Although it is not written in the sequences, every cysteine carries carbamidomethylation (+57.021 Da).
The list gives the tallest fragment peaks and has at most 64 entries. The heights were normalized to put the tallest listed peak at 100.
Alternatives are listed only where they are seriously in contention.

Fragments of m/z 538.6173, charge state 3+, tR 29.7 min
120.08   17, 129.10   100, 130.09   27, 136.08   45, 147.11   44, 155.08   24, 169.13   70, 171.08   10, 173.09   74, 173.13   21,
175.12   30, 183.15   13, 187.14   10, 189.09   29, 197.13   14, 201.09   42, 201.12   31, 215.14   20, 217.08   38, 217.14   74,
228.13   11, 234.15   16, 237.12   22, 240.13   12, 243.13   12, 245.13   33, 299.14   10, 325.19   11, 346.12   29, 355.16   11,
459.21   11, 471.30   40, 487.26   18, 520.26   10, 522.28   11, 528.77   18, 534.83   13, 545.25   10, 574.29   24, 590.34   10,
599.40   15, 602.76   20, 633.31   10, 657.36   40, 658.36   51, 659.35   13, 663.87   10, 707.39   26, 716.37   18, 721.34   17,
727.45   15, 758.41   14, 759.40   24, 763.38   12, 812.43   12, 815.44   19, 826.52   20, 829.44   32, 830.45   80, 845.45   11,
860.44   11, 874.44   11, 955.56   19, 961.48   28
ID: AESEELEVQKPQVK
Certainty: 99%
Molecular formula: C69H116N18O26 | Monoisotopic mass: 1612.8308 Da | Backbone bonds with an ion: 9 of 13 | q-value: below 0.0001 | Observed mass: 1612.830 Da
Identified fragments:
- 129.10: y1-H2O
- 173.09: a2
- 147.11: y1
- 201.09: b2
- 471.30: y4
- 346.12: internal ESE
- 130.09: y1-NH3
- 707.39: y12(2+)
- 826.52: y7
- 955.56: y8
- 727.45: y6
- 599.40: y5
- 534.83: y9(2+)
- 763.38: y13-NH3(2+)
- 459.21: internal SEEL
- 325.19: internal PQV
- 590.34: y10-H2O(2+)
- 663.87: y11(2+)

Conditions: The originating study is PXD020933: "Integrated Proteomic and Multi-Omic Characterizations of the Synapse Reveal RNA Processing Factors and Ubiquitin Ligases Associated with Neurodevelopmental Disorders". The study's record names Homo sapiens and Mus musculus. Enzyme used for proteolysis: trypsin. Instrument: Q Exactive, HCD.